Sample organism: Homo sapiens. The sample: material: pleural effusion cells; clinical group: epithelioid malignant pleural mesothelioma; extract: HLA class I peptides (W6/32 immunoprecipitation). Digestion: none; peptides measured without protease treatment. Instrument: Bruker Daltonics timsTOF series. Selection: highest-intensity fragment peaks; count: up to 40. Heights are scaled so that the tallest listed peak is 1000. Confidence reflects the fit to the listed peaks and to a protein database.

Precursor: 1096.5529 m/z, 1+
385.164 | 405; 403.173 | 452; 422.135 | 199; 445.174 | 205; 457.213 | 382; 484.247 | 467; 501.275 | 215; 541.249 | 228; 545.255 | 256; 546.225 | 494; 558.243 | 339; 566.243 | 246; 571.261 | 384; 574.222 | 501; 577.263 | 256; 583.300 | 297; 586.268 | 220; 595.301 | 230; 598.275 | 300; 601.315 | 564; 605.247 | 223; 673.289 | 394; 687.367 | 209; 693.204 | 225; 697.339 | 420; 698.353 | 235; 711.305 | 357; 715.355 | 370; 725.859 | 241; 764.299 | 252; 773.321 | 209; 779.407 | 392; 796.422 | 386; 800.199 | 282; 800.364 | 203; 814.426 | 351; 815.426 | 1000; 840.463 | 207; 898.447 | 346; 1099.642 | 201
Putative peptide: TETAVVNVTY
Match confidence: 99%
Other candidates: none close
Formula: C48H77N11O18; Calculated monoisotopic mass: 1095.5448 Da; Precursor mass error: +0.7 ppm; Matched intensity: 29%; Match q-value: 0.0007; Source protein: Insulin-like growth factor 2 mRNA-binding protein 2 (IGF2BP2, Q9Y6M1); Position in protein: 118-127; Measured neutral mass: 1095.546 Da
Explained peaks:
385.164 | 405 [unassigned]; 403.173 | 452 [b4]; 422.135 | 199 [unassigned]; 445.174 | 205 [unassigned]; 457.213 | 382 [unassigned]; 484.247 | 467 [unassigned]; 501.275 | 215 [unassigned]; 541.249 | 228 [unassigned]; 545.255 | 256 [unassigned]; 546.225 | 494 [unassigned]; 558.243 | 339 [unassigned]; 566.243 | 246 [unassigned]; 571.261 | 384 [unassigned]; 574.222 | 501 [unassigned]; 577.263 | 256 [unassigned]; 583.300 | 297 [b6-H2O]; 586.268 | 220 [unassigned]; 595.301 | 230 [y5]; 598.275 | 300 [unassigned]; 601.315 | 564 [b6]; 605.247 | 223 [unassigned]; 673.289 | 394 [unassigned]; 687.367 | 209 [a7]; 693.204 | 225 [unassigned]; 697.339 | 420 [b7-H2O]; 698.353 | 235 [b7-H2O 13C]; 711.305 | 357 [unassigned]; 715.355 | 370 [b7]; 725.859 | 241 [unassigned]; 764.299 | 252 [unassigned]; 773.321 | 209 [unassigned]; 779.407 | 392 [unassigned]; 796.422 | 386 [b8-H2O]; 800.199 | 282 [unassigned]; 800.364 | 203 [unassigned]; 814.426 | 351 [b8]; 815.426 | 1000 [unassigned]; 840.463 | 207 [unassigned]; 898.447 | 346 [b9-NH3]; 1099.642 | 201 [unassigned]